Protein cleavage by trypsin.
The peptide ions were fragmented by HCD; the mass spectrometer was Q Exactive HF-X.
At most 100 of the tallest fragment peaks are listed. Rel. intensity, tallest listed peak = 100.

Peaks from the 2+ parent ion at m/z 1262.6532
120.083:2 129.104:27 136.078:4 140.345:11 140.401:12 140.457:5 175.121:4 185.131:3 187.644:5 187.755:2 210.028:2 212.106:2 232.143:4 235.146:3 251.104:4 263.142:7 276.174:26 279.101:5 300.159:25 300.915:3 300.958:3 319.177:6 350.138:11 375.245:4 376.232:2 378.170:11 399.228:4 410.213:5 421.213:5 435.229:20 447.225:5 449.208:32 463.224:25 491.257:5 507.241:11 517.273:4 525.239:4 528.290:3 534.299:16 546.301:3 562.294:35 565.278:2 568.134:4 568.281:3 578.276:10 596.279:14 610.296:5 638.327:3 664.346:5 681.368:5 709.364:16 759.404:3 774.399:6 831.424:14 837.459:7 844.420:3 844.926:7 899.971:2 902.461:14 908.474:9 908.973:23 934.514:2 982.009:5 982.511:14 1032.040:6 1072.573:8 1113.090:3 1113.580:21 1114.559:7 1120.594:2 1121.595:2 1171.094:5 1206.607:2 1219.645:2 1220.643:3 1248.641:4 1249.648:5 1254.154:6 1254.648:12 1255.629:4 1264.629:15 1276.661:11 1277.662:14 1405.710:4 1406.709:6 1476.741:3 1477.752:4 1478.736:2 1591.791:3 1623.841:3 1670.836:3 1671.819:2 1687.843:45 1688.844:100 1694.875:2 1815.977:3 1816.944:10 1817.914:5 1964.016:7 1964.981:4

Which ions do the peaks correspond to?
y18 (1687.843) | b5 (562.294) | ADYV internal (449.208) | b4 (463.224) | b3 (300.159) | a4 (435.229) | b6 (709.364) | a5 (534.299) | y14 M+1 (1277.662) | y9 (831.424) | y10 (902.461) | DYV internal (378.170) | y14 (1276.661) | y5 (507.241) | ADY internal (350.138) | y6 (578.276) | y19^2+ (908.474) | y12 (1072.573) | b7 (837.459) | y8 (774.399) | y3 (319.177) | y20^2+ (982.009) | YVF internal (410.213) | a6 (681.368) | b11 M+1 (1249.648) | y16 M+1 (1477.752) | DYVF internal (525.239) | immonium Y (136.078) | y1 (175.121) | b11 (1248.641) | VFK internal (375.245) | y2 (232.143) | y15 (1405.710) | a11 (1220.643) | b2 (185.131) | y16 (1476.741) | y18^2+ (844.420) | y13 (1219.645) | b8 (934.514) | immonium F (120.083)

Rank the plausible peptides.
IADYVFKPNAEGFGIAGPVAGMSGR, 99%

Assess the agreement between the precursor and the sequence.
Using the theoretical m/z of 1262.6363, one obtains an error of +13.4 ppm.

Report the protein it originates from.
Aldehyde-alcohol dehydrogenase (adhE, A0AB35G039, Leuconostoc gelidum), residues 303 to 327.

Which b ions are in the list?
b2, b3, b4, b5, b6, b7, b8 and b11.

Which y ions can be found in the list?
y1, y2, y3, y5, y6, y8, y9, y10, y12, y13, y14, y15, y16, y18, y19 and y20.